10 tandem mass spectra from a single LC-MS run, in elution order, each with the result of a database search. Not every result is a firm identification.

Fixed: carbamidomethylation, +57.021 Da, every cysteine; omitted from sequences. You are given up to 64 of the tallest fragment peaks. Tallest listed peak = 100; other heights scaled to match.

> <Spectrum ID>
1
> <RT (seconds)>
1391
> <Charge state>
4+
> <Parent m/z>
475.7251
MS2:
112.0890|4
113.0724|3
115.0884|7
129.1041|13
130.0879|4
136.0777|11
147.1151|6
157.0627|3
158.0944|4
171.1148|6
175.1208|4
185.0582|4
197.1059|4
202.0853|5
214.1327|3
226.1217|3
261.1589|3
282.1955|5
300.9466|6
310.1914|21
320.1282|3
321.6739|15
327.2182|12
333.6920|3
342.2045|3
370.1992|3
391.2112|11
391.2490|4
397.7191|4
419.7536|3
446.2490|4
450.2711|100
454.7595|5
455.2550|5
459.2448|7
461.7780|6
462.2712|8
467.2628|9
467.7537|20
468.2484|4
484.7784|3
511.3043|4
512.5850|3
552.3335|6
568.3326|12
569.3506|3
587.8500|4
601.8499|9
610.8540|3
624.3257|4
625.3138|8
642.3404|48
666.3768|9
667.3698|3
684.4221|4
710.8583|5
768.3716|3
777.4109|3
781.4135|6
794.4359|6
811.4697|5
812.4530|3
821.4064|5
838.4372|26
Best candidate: SNYDGTN(+0.98)DKGEIKSENK (confidence 0.50); SNYDGTNDKGEIKSEN(+0.98)K (confidence 0.05)
Localization is not certain.
Matched peaks (first sequence):
ion	m/z
y1-H2O	129.1041
immonium Y	136.0777
y1	147.1151
y13^2+	710.8583
b2	202.0853
y1-NH3	130.0879
b2-NH3	185.0582
y14^2+	768.3716
y14^3+	512.5850
y2	261.1589

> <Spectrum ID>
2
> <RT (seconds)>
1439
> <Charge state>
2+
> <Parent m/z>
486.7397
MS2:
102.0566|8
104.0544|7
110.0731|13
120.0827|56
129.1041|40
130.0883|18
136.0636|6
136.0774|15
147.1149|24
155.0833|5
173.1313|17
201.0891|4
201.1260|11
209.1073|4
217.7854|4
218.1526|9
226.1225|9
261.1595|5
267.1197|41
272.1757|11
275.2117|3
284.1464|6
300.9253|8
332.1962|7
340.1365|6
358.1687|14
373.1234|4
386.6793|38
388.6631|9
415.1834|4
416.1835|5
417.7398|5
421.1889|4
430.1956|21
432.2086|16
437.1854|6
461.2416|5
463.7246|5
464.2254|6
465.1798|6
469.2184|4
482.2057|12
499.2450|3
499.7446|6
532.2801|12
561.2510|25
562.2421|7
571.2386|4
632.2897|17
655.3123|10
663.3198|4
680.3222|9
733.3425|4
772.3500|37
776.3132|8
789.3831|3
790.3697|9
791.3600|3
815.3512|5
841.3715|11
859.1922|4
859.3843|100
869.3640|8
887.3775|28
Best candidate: ISGT(-18.01)AECPR (confidence 0.75)
Matched peaks:
ion	m/z
y8	859.3843
y7^2+	386.6793
y7	772.3500
y4	561.2510
y8^2+	430.1956
a2	173.1313
y5	632.2897
y3	432.2086
y6^2+	358.1687
y8-H2O	841.3715
y2	272.1757
b2	201.1260
immonium E	102.0566
y8-H2O^2+	421.1889
y3-NH3	415.1834

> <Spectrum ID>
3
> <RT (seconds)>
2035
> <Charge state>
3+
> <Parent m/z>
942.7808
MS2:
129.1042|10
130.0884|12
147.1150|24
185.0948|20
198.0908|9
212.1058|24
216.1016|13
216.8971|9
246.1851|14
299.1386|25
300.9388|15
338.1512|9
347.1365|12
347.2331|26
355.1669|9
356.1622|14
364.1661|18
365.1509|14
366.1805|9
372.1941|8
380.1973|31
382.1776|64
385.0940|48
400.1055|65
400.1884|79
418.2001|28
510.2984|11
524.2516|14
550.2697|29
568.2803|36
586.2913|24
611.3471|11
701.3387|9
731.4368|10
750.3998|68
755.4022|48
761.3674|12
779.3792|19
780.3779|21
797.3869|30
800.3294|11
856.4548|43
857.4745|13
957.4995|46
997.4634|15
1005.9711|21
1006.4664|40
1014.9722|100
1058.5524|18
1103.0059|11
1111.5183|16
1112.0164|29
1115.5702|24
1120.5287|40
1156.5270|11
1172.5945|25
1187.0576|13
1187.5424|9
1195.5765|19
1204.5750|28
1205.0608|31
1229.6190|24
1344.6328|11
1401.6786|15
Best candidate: GGTTTPAPNPGTGSNNGN(+0.98)GGGTTTGSTYTVK with an M+1 precursor (confidence 0.85)
PTMs: deamidation on N18 | Calculated monoisotopic mass: 2824.2747 Da
Matched peaks:
ion	m/z
y22^2+	1014.9722
b5-H2O	400.1884
y7	755.4022
y9	957.4995
y8	856.4548
y22-NH3^2+	1006.4664
y24^2+	1120.5287
b7-H2O	568.2803
int(PAPN)	380.1973
b9	797.3869
y24-NH3^2+	1112.0164
y26^2+	1204.5750
b5	418.2001
y3	347.2331
b4-H2O	299.1386
y12	1172.5945
y13	1229.6190
int(PN)	212.1058
y11	1115.5702
b7	586.2913
y1	147.1150
y22-H2O^2+	1005.9711
b9-H2O isotope	780.3779
b9-H2O	779.3792
y26-H2O^2+	1195.5765
y10	1058.5524
y24-H2O^2+	1111.5183
y15	1401.6786
y2	246.1851
int(PNPGTG)	524.2516
b3	216.1016
y1-NH3	130.0884
y4	510.2984
y14	1344.6328
y5	611.3471
y1-H2O	129.1042
y15^2+	701.3387
b3-H2O	198.0908
int(PNPG)	366.1805

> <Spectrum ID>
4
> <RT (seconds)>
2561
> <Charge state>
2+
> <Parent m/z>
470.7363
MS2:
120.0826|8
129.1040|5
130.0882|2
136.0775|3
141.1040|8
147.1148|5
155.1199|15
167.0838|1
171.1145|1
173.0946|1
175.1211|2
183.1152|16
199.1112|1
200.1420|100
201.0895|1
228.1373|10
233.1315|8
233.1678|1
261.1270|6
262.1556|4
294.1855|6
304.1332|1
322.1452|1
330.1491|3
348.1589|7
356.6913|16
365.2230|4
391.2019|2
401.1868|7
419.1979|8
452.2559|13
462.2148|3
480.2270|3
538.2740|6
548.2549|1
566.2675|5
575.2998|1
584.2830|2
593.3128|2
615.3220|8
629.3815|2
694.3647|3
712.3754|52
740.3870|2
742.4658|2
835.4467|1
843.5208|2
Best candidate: EAFLW(+31.99)SR (confidence 0.40)
Matched peaks:
ion	m/z
immonium F	120.0826
b3	348.1589
y2	262.1556
b3-H2O	330.1491
y3	480.2270
y3-H2O	462.2148
y4	593.3128
y5	740.3870
y1	175.1211
a2	173.0946
y4-H2O	575.2998
b2	201.0895

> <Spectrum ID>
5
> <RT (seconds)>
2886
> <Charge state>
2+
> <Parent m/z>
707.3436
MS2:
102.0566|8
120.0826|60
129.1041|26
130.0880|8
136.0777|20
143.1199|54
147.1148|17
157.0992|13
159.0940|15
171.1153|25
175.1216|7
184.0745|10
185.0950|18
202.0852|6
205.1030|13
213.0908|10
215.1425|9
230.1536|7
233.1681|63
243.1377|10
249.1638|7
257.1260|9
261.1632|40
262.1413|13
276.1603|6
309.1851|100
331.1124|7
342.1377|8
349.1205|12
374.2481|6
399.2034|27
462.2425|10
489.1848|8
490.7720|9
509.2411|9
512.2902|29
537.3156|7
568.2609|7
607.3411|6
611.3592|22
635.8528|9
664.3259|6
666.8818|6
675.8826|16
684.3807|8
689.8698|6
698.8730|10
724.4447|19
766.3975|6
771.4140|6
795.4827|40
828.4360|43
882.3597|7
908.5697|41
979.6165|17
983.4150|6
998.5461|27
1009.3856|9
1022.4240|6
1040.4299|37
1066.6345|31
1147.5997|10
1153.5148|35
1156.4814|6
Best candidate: FIIGTDEESGW(+31.99)K (confidence 0.40)
Matched peaks:
ion	m/z
a2	233.1681
immonium F	120.0826
b2	261.1632
y9	1040.4299
y10	1153.5148
y1-H2O	129.1041
y1	147.1148
immonium W	159.0940
y4	509.2411
immonium E	102.0566
y1-NH3	130.0880
y10-H2O^2+	568.2609
y7	882.3597
y8	983.4150
b3	374.2481
y9-H2O	1022.4240

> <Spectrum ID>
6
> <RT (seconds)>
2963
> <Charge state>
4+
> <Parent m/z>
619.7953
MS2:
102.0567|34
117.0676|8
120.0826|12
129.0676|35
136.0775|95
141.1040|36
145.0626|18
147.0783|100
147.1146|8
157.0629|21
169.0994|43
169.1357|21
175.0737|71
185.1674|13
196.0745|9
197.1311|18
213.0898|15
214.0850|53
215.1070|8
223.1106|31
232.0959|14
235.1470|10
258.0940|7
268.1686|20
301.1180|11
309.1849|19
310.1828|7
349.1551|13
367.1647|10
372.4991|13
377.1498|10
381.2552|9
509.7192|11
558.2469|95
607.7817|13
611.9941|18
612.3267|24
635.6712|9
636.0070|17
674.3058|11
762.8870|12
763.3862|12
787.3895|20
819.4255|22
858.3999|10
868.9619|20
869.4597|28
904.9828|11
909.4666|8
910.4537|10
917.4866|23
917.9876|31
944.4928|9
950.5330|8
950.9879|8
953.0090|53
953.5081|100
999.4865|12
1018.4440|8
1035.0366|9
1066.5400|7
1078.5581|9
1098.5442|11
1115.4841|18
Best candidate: IEM(+15.99)HFLPDVYVPCEVCHGTR with an M+1 precursor (confidence 0.90)
PTMs: oxidation on M3 | Calculated monoisotopic mass: 2474.1181 Da
Matched peaks:
ion	m/z
immonium Y	136.0775
y9^2+	558.2469
immonium E	102.0567
b6	787.3895
y9	1115.4841
y10^2+	607.7817
y9^3+	372.4991
immonium F	120.0826
b9	1098.5442
y8^2+	509.7192
b5	674.3058
y7	858.3999

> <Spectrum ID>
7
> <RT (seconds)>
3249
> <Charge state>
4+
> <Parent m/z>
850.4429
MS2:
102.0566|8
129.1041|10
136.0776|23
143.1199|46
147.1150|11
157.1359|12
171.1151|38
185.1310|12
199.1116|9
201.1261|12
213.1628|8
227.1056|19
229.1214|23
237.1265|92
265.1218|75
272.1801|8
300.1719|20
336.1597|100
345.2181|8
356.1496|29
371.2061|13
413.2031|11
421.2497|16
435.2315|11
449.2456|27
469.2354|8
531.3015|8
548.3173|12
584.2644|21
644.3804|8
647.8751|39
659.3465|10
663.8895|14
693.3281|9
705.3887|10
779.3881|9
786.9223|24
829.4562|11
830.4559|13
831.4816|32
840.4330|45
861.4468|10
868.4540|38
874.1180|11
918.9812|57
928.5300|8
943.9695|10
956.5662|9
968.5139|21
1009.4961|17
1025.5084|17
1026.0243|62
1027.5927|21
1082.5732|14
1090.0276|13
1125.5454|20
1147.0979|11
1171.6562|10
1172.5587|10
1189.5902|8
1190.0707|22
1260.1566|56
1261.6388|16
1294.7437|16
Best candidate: TYAIVETTPEEIDVTYYDPTHKPVGGLNFK with an M+1 precursor (confidence 0.99)
PTMs: none | Calculated monoisotopic mass: 3396.6766 Da
Matched peaks:
ion	m/z
b3	336.1597
a2	237.1265
b2	265.1218
y18^2+	1026.0243
y16^2+	918.9812
int(GL-CO)	143.1199
y22^3+	840.4330
y12^2+	647.8751
int(GL)	171.1151
y15^2+	868.4540
y8	831.4816
int(PEE)	356.1496
b4	449.2456
y14^2+	786.9223
immonium Y	136.0776
int(VE)	229.1214
y17^2+	968.5139
int(PEEID)	584.2644
int(PE)	227.1056
y12	1294.7437
a4	421.2497
y19^2+	1082.5732
int(AI)	185.1310
b5	548.3173
int(VT)	201.1261
int(AI-CO)	157.1359
y20^2+	1147.0979
y1	147.1150
y23^3+	874.1180
b8-H2O	861.4468
y1-H2O	129.1041
b6-H2O	659.3465
y13^2+	705.3887
int(TP)	199.1116
int(PEEI)	469.2354
immonium E	102.0566
int(IV)	213.1628

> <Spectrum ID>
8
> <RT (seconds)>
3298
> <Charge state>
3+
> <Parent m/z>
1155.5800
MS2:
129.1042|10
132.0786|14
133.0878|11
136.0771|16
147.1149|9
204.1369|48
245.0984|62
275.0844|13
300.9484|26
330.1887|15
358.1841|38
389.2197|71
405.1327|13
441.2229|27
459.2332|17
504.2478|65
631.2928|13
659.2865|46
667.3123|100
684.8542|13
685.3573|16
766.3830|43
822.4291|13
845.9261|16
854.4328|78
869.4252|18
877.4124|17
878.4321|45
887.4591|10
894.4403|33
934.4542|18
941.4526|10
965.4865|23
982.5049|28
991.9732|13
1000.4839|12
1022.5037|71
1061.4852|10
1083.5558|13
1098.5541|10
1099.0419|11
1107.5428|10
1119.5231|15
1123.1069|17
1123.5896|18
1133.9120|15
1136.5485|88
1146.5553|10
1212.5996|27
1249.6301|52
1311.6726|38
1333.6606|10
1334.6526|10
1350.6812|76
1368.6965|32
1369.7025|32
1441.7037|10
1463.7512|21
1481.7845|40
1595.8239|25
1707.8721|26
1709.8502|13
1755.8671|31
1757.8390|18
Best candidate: GYTEAHPLLTEVGINCPM(+15.99)ITLNGAQVYDGQGK with an M+2 precursor (confidence 0.95)
PTMs: oxidation on M18 | Calculated monoisotopic mass: 3461.6595 Da
Matched peaks:
ion	m/z
y6	667.3123
y11	1136.5485
y16^2+	854.4328
y13	1350.6812
y4	389.2197
y10	1022.5037
y5	504.2478
int(PM(+15.99))	245.0984
y12	1249.6301
y2	204.1369
b6	659.2865
b16^2+	878.4321
y7	766.3830
b14	1481.7845
int(PM(+15.99)I)	358.1841
b12	1311.6726
y8	894.4403
b13 isotope	1369.7025
b13	1368.6965
b16	1755.8671
b9	982.5049
b11	1212.5996
y16	1707.8721
b15	1595.8239
y9	965.4865
y17^2+	934.4542
b8	869.4252
int(PM(+15.99)IT)	459.2332
y8-NH3	877.4124
y16-NH3^2+	845.9261
b13^2+ isotope	685.3573
immonium Y	136.0771
y11-NH3	1119.5231
y16-CH4SO^2+	822.4291
b13^2+	684.8542
a6	631.2928
b18-NH3^2+	991.9732
int(NC)	275.0844
int(CPM(+15.99))	405.1327
b10	1083.5558
b18^2+	1000.4839
b20-NH3^2+	1099.0419
y13-NH3 isotope	1334.6526
y1-H2O	129.1042
y13-NH3	1333.6606
b20^2+	1107.5428
y1	147.1149

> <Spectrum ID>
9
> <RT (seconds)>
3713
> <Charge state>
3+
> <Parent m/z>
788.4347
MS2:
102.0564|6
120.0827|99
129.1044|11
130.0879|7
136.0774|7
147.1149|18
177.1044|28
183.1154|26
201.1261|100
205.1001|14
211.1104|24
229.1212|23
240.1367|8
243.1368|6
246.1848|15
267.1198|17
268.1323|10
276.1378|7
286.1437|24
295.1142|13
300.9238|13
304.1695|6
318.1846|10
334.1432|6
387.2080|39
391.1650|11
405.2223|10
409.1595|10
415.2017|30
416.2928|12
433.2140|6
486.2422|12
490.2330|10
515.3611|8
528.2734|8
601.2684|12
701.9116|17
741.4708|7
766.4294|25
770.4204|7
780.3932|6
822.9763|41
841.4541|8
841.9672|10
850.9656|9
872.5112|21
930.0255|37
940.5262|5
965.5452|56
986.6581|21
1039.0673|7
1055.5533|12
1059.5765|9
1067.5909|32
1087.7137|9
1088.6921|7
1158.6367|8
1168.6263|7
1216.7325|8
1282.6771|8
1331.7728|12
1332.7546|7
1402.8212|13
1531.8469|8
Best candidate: EVGFADVLEADETPKFVVGLVK with an M+1 precursor (confidence 0.99)
PTMs: none | Calculated monoisotopic mass: 2361.2468 Da
Matched peaks:
ion	m/z
a2	201.1261
immonium F	120.0827
y18^2+	965.5452
y15^2+	822.9763
y17^2+	930.0255
y20^2+	1067.5909
b4-H2O	415.2017
int(GF-CO)	177.1044
y14^2+	766.4294
b3	286.1437
b2-H2O	211.1104
b2	229.1212
y9	986.6581
y16^2+	872.5112
y1	147.1149
y13^2+	701.9116
y2	246.1848
int(GF)	205.1001
y13	1402.8212
b5-H2O	486.2422
b6-H2O	601.2684
y12	1331.7728
y4	416.2928
int(GFAD)	391.1650
y1-H2O	129.1044
a4	405.2223
b3-H2O	268.1323
y14	1531.8469
y5	515.3611
y1-NH3	130.0879
int(GFA)	276.1378
int(FAD)	334.1432
int(LE)	243.1368
a1	102.0564
int(VGF)	304.1695
b4	433.2140

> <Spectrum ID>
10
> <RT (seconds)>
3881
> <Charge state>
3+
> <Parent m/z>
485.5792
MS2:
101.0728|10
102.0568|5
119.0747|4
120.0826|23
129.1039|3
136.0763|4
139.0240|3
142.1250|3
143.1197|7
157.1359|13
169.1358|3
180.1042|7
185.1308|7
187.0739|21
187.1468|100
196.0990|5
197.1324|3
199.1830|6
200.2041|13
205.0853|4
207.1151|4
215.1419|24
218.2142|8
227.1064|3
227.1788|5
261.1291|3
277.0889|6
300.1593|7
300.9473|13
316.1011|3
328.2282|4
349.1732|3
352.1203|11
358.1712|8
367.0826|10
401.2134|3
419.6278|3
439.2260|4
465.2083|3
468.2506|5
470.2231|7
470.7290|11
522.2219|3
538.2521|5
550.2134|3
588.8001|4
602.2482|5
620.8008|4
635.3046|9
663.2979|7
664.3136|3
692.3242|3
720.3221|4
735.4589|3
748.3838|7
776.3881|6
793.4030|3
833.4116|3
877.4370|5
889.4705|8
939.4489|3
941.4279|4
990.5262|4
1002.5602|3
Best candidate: TLLADPELLLM(+15.99)EG, carrying an aluminium ion in place of three protons (+23.958 Da) at an undetermined site (confidence 0.90)
Matched peaks:
ion	m/z
a2	187.1468
b2	215.1419
y2-H2O	187.0739
y3	352.1203
b6	635.3046
b5	538.2521
immonium E	102.0568
b8	877.4370
y2	205.0853
b3	328.2282
b9	990.5262
b2-H2O	197.1324
y4	465.2083

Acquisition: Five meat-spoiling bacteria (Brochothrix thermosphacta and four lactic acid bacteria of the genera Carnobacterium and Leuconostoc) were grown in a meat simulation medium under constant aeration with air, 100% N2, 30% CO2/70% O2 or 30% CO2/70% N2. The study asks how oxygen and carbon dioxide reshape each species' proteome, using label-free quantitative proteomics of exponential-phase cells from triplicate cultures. The sample: material: bacterial cells; medium: meat simulation medium; time: exponential growth phase. Protease for the digest: trypsin. Instrument and fragmentation method: Q Exactive HF-X, HCD.